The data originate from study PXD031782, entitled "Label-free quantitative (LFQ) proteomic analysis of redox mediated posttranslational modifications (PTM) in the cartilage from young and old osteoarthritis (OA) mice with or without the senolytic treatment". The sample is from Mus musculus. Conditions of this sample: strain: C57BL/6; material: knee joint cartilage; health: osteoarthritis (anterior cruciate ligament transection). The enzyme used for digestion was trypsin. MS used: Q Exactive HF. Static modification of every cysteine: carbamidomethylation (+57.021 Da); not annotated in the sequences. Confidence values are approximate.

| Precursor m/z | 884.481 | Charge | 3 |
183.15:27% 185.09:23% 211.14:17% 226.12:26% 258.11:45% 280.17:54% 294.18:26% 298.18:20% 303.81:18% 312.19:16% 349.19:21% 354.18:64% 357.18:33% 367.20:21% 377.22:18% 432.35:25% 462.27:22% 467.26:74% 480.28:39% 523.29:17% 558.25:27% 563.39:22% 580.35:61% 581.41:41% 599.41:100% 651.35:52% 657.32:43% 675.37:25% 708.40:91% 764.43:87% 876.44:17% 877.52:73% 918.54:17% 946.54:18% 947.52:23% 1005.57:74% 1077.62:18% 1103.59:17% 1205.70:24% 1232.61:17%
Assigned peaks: 298.18 [b3], 1077.62 [b10], 1205.70 [b11], 280.17 [b3-H2O], 367.20 [b4-H2O], 480.28 [b5-H2O], 946.54 [b9-H2O], 947.52 [b9-NH3]
Candidate sequences:
#1 SLPSLPQQLIQPLTTYVSGGVQEVP (prob. 0.60)
#2 none of these (prob. 0.40)